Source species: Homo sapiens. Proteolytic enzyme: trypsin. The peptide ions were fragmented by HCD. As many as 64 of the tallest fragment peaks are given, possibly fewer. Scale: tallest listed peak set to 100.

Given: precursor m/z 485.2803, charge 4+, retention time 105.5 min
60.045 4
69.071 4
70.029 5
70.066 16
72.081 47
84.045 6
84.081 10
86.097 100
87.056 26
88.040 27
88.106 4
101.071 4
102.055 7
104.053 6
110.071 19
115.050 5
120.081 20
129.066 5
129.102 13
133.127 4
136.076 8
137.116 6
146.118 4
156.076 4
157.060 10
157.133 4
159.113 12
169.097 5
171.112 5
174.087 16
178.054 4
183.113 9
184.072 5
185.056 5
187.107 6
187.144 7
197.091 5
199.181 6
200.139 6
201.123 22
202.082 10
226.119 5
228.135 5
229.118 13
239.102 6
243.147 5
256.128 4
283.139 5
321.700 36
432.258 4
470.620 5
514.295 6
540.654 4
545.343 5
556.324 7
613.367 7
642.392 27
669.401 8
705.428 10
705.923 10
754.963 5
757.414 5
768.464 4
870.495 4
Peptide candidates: {"NSVEVALNKLLDPIREK": "99%"}
Modified residues: none
Formula: C85H148N24O27
Matched intensity: 71%
Order not fixed by the main ion series: N1-S2, V3-E4, A6-L7, N8-L10, R15-K17
Labelled peaks: 60.045 imm S; 70.066 imm P; 72.081 imm V; 84.045 imm E-H2O; 84.081 imm K-NH3; 86.097 imm L/I; 87.056 a1; 88.040 imm D; 102.055 imm E; 129.102 y1-H2O; 159.113 SV-CO internal; 169.097 SV-H2O internal; 171.112 VA internal; 174.087 a2; 184.072 b2-H2O; 185.056 b2-NH3; 187.107 SV internal; 200.139 LN-CO internal; 201.123 VE-CO internal; 202.082 b2; 228.135 LN internal; 229.118 VE internal; 243.147 NK internal; 283.139 b3-H2O; 321.700 y5++; 432.258 y3; 470.620 y12+++; 545.343 y4; 613.367 y10++; 642.392 y5; 705.428 y12++; 754.963 y13++; 757.414 y6; 870.495 y7